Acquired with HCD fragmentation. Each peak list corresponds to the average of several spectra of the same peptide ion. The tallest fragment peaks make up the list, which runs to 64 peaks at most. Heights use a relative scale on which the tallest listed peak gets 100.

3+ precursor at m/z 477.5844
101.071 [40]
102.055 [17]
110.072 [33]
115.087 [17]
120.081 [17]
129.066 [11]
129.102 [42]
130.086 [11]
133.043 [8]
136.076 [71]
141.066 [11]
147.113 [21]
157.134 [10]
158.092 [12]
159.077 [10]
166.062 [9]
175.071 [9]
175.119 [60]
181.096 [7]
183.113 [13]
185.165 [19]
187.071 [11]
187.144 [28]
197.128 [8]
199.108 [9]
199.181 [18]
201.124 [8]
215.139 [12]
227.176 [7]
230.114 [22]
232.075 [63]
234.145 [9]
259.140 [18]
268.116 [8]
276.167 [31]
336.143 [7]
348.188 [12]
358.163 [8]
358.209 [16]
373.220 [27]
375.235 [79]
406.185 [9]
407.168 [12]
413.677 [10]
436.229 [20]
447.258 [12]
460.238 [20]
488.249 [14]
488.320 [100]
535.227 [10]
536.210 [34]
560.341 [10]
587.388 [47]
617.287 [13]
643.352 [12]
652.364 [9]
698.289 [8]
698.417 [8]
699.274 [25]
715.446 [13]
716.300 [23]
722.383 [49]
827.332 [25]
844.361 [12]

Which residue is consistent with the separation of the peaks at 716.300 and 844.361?
The two peaks differ by 128.061; this matches glutamine (Q), residue mass 128.059.

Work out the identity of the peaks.
a1 at 101.071, Imm-E at 102.055, Imm-H at 110.072, Imm-Y at 136.076, int GT-H2O at 141.066, a2 at 158.092, int GT at 159.077, y1 at 175.119, int VT-H2O at 183.113, int VT at 201.124, a3 at 259.140, b5-H2O++ at 268.116, y2 at 276.167, y3-NH3 at 358.209, y3 at 375.235, b4-H2O at 406.185, b4-NH3 at 407.168, b7-H2O++ at 413.677, y4 at 488.320, b5-H2O at 535.227, b5-NH3 at 536.210, y5 at 587.388, b6-H2O at 698.289, y6-NH3 at 698.417, b6-NH3 at 699.274, y6 at 715.446, b6 at 716.300, b7-NH3 at 827.332, b7 at 844.361

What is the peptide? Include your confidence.
QGTHEYQVLVTR [near certain]

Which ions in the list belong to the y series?
y1, y2, y3, y4, y5 and y6.